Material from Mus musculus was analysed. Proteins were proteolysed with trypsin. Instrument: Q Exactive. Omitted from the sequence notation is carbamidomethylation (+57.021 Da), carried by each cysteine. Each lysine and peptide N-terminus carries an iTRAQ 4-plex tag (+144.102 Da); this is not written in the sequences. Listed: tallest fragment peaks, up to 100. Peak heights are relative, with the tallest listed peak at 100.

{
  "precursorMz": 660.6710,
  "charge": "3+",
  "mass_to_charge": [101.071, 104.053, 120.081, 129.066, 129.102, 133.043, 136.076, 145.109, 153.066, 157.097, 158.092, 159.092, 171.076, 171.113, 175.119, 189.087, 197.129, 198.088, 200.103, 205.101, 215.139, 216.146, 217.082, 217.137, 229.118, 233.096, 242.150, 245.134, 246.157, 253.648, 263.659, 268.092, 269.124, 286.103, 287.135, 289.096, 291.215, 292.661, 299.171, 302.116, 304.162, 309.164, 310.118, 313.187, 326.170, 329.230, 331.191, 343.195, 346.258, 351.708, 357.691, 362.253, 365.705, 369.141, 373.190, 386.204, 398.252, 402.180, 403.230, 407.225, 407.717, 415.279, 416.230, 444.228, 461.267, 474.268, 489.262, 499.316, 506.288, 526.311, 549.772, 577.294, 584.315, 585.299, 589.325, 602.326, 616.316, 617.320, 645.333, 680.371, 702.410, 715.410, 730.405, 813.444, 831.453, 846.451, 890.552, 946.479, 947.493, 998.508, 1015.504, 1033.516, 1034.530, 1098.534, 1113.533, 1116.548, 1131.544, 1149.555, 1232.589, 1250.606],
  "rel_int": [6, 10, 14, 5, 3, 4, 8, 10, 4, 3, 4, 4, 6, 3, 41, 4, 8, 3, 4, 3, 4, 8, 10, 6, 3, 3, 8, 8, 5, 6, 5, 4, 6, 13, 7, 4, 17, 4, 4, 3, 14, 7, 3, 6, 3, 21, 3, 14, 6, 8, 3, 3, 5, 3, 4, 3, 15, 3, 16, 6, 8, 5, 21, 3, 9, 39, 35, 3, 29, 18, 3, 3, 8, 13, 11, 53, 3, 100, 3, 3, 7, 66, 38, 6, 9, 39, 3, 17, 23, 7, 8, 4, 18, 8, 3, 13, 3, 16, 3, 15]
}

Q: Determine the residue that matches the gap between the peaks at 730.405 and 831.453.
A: Observed difference: 101.048. Matching residue: threonine (T). Residue mass: 101.048.

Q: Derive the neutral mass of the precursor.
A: The value is 1978.991 Da, the product of (m/z − 1.00728) and 3.

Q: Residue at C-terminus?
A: R, arginine.

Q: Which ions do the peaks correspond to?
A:
617.320	b4
715.410	y6
602.326	y5
175.119	y1
846.451	y7
474.268	y4
730.405	b5
489.262	b3
947.493	y8
329.230	b2
1034.530	y9
946.479	b7
1149.555	y10
403.230	y3
1250.606	y11
343.195	int. QIT
304.162	y2
585.299	y5-17
1116.548	b9-18
589.325	a4
145.109	intact tag
217.082	int. TD
104.053	immonium M
461.267	a3
831.453	b6
242.150	int. QI
216.146	b1
197.129	int. IT-18
1015.504	b8-18
584.315	y5-18
245.134	int. ML
702.410	a5
287.135	y2-17
313.187	int. LQA
101.071	immonium Q
217.137	int. ML-28
813.444	b6-18
171.076	int. ST-18
215.139	int. IT
158.092	y1-17
189.087	int. ST
133.043	immonium C(cam)
289.096	int. CQ
292.661	y5-18(2+)
1033.516	b8
200.103	int. QA
299.171	int. QAV
373.190	int. MLQ
233.096	int. TM
402.180	int. LCQ
205.101	int. TM-28
171.113	int. AV
229.118	int. VE
1131.544	y10-18
444.228	int. MLQA
1232.589	y11-18
386.204	y3-17

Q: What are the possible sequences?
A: ALCQITDSTMLQAVER
Estimated probability: 99%

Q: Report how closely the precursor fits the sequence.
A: The computed m/z is 660.6719; the error is therefore -1.3 ppm.